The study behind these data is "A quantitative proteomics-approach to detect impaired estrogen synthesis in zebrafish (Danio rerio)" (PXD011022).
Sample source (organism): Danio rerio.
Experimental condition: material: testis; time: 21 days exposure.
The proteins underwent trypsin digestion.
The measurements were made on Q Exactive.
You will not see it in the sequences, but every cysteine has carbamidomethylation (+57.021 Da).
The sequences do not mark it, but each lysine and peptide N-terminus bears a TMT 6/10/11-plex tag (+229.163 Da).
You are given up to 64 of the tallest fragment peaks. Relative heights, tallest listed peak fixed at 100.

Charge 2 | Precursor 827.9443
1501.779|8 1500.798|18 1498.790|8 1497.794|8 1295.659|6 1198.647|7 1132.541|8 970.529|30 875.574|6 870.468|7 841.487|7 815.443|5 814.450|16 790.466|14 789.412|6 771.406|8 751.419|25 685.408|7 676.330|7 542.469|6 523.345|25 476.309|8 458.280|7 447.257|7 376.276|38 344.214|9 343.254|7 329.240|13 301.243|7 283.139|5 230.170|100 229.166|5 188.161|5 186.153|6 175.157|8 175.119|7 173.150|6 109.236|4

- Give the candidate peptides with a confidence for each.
  NM[+15.9949]QGLVEDFK (0.99)

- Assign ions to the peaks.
  y1: 376.276
y2: 523.345
b1: 344.214
b4: 676.330
b5: 789.412
b8: 1132.541
b5-H2O: 771.406
b6-H2O: 870.468
tag ion: 230.170
Probably co-isolated: LNIDEIGPQALSR (2+, m/z 827.96): y1 175.119, b4 685.408, b5 814.450, y8 841.487, y9 970.529, y11 1198.647